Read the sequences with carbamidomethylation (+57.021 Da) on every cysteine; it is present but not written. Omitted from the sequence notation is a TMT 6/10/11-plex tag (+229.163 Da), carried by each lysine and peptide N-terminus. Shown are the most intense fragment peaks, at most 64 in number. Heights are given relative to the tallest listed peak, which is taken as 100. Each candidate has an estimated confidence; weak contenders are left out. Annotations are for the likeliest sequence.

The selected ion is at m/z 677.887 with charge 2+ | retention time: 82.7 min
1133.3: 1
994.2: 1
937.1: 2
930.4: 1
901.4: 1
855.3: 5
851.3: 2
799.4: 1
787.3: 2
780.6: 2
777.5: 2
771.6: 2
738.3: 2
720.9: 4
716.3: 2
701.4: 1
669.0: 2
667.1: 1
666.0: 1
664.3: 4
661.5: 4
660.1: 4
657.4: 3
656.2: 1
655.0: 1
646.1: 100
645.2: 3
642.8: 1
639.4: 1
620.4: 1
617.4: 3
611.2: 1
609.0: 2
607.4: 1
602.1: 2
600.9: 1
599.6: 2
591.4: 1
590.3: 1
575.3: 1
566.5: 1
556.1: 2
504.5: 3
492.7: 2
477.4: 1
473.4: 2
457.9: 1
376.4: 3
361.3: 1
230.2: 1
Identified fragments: [(376.4, "y1"), (504.5, "y3"), (617.4, "y4"), (716.3, "y5")]
Match: MMM[+15.9949]VLGAK (0.65) or MM[+15.9949]MVLGAK (0.20)
Positional isomers that this scan does not fully resolve.
Source protein: Chromodomain-helicase-DNA-binding protein 4 (CHD4, Q14839)
Location: 201-208
Organism: Homo sapiens

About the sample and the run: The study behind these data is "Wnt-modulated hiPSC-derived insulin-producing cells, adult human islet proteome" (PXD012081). The sample comes from Homo sapiens. Sample conditions: run type: fraction series; material: hiPSC-derived pancreatic endocrine cells and adult pancreatic islets (mixed in TMT pool); extract: basic pH reversed-phase peptide fraction. Peptides were produced with trypsin as the protease. How were the spectra acquired? On Orbitrap Fusion, using CID. Low-resolution MS/MS; allow 0.5 m/z on fragment masses.